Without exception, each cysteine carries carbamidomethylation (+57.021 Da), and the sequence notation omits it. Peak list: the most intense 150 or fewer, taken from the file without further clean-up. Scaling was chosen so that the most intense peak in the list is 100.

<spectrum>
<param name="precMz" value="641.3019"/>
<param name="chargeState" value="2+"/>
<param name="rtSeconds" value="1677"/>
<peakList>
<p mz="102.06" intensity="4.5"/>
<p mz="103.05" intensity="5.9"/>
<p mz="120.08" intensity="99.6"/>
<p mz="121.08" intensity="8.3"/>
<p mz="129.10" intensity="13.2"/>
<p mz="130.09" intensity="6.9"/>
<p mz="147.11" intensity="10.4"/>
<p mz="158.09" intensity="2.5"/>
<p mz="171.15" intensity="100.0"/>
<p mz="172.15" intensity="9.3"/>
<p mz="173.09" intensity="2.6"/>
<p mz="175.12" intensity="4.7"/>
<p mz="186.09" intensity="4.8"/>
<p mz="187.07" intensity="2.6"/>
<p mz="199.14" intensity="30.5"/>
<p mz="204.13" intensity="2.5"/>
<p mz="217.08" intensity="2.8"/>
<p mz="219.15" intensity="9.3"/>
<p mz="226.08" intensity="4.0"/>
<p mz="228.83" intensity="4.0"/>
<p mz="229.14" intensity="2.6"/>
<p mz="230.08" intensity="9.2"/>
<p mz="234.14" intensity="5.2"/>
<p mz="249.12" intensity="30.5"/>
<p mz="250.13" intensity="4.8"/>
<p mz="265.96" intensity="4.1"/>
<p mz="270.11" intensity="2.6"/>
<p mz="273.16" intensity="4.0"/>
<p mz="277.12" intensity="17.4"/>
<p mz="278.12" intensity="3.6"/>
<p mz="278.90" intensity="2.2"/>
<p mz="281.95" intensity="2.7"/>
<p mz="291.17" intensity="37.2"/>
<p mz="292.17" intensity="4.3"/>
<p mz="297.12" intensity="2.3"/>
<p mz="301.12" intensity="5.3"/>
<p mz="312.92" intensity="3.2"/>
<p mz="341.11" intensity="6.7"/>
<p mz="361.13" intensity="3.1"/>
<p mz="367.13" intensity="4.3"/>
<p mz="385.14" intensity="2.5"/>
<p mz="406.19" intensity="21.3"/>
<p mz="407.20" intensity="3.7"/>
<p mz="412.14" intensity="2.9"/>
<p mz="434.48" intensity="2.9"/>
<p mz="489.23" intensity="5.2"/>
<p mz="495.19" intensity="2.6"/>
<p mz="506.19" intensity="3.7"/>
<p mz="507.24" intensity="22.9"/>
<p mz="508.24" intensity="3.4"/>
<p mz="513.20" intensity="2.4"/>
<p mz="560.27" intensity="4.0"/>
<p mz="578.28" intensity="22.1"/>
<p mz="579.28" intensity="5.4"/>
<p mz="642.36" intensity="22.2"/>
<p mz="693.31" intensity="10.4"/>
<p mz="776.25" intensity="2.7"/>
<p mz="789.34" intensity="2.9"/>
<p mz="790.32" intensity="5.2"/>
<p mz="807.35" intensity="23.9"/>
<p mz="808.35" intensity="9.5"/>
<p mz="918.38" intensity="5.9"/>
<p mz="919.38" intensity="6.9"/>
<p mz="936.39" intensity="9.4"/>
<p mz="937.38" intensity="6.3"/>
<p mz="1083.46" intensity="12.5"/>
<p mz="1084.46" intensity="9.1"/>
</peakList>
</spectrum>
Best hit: VVFENDATDGSK
Confidence: 99%
Runners-up: none found
Modifications: none
Calculated mass: 1280.5885 Da
Mass error: +0.6 ppm
Neutral mass: 1280.589 Da
Order taken from the database: none
Interpreted peaks: y1 at 147.11; y2 at 234.14; y3 at 291.17; y4 at 406.19; y5 at 507.24; y6 at 578.28; y7 at 693.31; y8 at 807.35; y9 at 936.39; y10 at 1083.46; b2 at 199.14; y1-18 at 129.10; y1-17 at 130.09; y3-18 at 273.16; y5-18 at 489.23; y6-18 at 560.27; y8-18 at 789.34; y8-17 at 790.32; y9-18 at 918.38; a2 at 171.15; int(AT) at 173.09; int(DA) at 187.07; int(TD) at 217.08; int(ND) at 230.08; int(FE-28) at 249.12; int(FE) at 277.12; int(FEND) at 506.19; E immonium at 102.06; F immonium at 120.08; F immonium+i at 121.08; a2+i at 172.15; int(FE-28)+i at 250.13; int(FE)+i at 278.12; y3+i at 292.17; y4+i at 407.20; y5+i at 508.24; y6+i at 579.28; y8+i at 808.35; y10+i at 1084.46

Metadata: The sample analysed here came from Drosophila melanogaster. The sample: extract: affinity pull-down. Cleavage enzyme: trypsin. The spectra come from Q Exactive, and fragmentation was by HCD.